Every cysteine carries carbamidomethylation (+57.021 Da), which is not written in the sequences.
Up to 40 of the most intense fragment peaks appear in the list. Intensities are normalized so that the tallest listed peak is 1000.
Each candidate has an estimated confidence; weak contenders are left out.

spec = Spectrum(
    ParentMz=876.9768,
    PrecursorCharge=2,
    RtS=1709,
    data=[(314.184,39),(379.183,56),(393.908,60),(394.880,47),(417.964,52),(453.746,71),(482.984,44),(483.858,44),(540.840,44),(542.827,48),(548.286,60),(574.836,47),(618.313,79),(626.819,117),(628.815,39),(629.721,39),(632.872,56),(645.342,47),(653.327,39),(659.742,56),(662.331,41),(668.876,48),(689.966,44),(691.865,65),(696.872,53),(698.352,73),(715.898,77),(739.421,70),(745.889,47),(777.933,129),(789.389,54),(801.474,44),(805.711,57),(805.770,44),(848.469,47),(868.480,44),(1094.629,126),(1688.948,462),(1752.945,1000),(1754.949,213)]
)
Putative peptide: AQAAM[+15.9949]GIGHVQTAAAVLK - 0.90
Formula: C75H129N23O23S; Backbone bonds with an ion: 5 of 17; Residues the ladder does not order: A1-M5, G6-I7, G8-V10, Q11-A13, A15-K18
Ion assignments: [(626.819, "b13(2+)"), (632.872, "y13(2+)"), (653.327, "b14-H2O(2+)"), (662.331, "b14(2+)"), (801.474, "y8"), (1094.629, "y11"), (1752.945, "p")]

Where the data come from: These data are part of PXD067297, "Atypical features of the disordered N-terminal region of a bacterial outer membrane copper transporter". organism=Caulobacter vibrioides NA1000. Conditions of this sample: strain: NA1000; medium: PYE. Digested with trypsin. The instrument used was timsTOF Pro.